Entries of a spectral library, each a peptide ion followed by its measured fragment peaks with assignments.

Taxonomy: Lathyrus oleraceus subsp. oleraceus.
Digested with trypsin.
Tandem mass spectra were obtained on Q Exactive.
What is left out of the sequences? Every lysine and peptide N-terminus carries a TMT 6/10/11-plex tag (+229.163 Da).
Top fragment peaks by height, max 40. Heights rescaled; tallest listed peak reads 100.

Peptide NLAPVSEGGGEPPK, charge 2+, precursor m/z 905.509
1282.68 13 = y11
1240.64 7 = b11
1185.62 4
1086.57 5 = y9
999.53 4 = y8
940.53 8 = b7
870.49 11 = y7
831.52 7
825.50 4
724.46 9 = b5
696.46 5 = a5
681.41 4 = y4-18
658.41 5
625.39 8 = b4
570.38 100 = y3
552.37 9 = y3-18
528.33 77 = b3
511.31 4 = b3-17
500.34 11 = a3
483.31 5
473.33 36 = y2
457.30 83 = b2
429.30 42 = a2
414.26 4
376.28 71 = y1
351.31 5
345.20 6
344.21 82 = b1
316.22 15 = a1
295.10 5
259.27 47
257.26 72
255.26 84
253.25 78
230.17 69 = whole tag
197.13 4 = internal PV
188.16 4
173.15 6
169.13 5 = internal PV-28
110.07 4
Match probability: 0.99

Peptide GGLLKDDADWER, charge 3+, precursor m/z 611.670
1833.00 13 = precursor
1677.87 9
1675.86 5
1660.85 4
1524.76 4
1522.76 5
1343.76 31 = b9
1228.73 3 = b8
1188.64 7
1157.69 18 = b7
1042.67 9 = b6
1002.57 4
887.55 3
791.33 8 = y6
676.30 15 = y5
570.38 6 = b4
490.24 30 = y3
457.30 11 = b3
456.19 3
429.30 5 = a3
376.28 8
344.21 7 = b2
317.18 14
316.13 2
287.19 2 = b1
287.13 3 = y2-17
259.27 26
257.26 33
255.25 67
253.25 100
230.17 30 = whole tag
186.15 4
175.12 30 = y1
173.15 3
158.09 4 = y1-17
136.08 3
120.08 5
116.07 3
112.09 3 = imm R-17
110.07 5
Match probability: 0.99